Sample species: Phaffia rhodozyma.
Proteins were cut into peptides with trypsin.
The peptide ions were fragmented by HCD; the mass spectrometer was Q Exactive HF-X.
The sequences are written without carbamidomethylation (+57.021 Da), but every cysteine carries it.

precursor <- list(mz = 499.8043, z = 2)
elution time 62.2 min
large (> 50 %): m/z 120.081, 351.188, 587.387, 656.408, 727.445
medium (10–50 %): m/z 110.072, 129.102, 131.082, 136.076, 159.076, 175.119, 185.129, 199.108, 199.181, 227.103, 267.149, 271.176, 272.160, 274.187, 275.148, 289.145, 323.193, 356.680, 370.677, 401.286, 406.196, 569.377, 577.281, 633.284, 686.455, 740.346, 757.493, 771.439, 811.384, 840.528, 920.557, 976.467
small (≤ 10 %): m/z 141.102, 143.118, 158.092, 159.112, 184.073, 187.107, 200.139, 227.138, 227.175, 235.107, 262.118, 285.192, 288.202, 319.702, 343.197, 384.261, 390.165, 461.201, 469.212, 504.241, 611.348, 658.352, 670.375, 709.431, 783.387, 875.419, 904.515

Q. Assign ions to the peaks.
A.
m/z 131.08: a2
m/z 158.09: y1-NH3
m/z 159.08: b2
m/z 175.12: y1
m/z 271.18: y2-NH3
m/z 272.16: b3
m/z 285.19: y5²⁺
m/z 288.20: y2
m/z 319.70: y6-H2O²⁺
m/z 343.20: b4
m/z 569.38: y5
m/z 656.41: y6
m/z 709.43: y7-H2O
m/z 727.45: y7
m/z 840.53: y8

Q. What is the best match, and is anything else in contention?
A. SALASPLAIR [98%]